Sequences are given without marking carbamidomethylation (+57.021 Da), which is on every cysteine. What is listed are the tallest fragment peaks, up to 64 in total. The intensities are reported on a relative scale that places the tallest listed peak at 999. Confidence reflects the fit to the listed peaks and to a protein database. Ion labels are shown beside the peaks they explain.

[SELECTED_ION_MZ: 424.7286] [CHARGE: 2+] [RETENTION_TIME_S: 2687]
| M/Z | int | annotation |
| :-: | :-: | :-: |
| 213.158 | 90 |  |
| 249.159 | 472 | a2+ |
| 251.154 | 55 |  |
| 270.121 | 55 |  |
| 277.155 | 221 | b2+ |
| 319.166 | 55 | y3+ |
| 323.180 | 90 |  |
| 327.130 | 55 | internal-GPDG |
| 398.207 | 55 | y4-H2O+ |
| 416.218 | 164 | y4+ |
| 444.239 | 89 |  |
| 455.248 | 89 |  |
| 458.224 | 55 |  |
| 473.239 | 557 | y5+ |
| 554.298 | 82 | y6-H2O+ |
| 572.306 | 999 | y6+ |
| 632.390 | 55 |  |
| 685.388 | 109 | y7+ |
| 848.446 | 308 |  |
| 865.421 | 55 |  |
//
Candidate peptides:
1) YLVGPDGK - secure, 99%
Mods: none; Monoisotopic mass: 847.4440 Da; Precursor mass error: -1.6 ppm; Share of listed intensity explained: 75%; Bond coverage: 5 of 7; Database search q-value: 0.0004; Protein: Glutathione peroxidase (gpx7.S, Q5M784); Location: 144-151; Organism: Xenopus laevis; Measured neutral mass: 847.443 Da; Order taken from the database: D6-K8

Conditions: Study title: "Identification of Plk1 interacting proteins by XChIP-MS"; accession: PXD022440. Species sampled: Xenopus laevis. Sample details: material: chromatin immunoprecipitate from sperm nuclei replicated in egg extract; extract: formaldehyde cross-linked chromatin immunoprecipitation, in-gel tryptic digest. The protein sample was treated with trypsin for digestion. Tandem mass spectra were obtained on TripleTOF 4600.